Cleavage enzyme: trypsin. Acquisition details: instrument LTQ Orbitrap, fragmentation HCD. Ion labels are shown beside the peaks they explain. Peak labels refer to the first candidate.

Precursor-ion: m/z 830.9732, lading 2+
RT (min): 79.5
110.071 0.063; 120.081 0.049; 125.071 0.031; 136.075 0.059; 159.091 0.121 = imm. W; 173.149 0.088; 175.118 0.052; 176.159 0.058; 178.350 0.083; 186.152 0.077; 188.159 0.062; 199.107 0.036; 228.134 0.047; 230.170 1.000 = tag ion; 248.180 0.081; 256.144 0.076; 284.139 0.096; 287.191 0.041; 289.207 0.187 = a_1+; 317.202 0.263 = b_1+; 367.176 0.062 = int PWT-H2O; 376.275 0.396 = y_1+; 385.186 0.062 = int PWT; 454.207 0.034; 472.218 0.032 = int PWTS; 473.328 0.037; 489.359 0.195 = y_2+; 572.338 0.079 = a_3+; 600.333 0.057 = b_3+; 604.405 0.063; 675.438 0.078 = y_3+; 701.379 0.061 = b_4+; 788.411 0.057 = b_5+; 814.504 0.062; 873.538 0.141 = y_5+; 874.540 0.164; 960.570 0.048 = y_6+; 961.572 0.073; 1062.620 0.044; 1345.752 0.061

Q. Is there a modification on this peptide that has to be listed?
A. Yes, specifically a TMT 6/10/11-plex tag on the N-terminus and a TMT 6/10/11-plex tag on K10.

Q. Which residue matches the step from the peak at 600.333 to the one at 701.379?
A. That is a gap of 101.046, so it matches threonine (T) (residue mass 101.048).

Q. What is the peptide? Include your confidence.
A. [+229.1629]-SPWTSPTWLK[+229.1629] - very strong, 99%

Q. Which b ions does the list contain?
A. b1, b3, b4 and b5.

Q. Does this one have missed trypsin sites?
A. No, none.

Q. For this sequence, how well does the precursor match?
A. Theoretical m/z 830.9768; mass error -4.3 ppm.

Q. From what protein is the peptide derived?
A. Lysosomal acid glucosylceramidase (GBA1, P04062, Homo sapiens), residues 216 to 225; the same sequence is also encoded elsewhere (other genes: 1).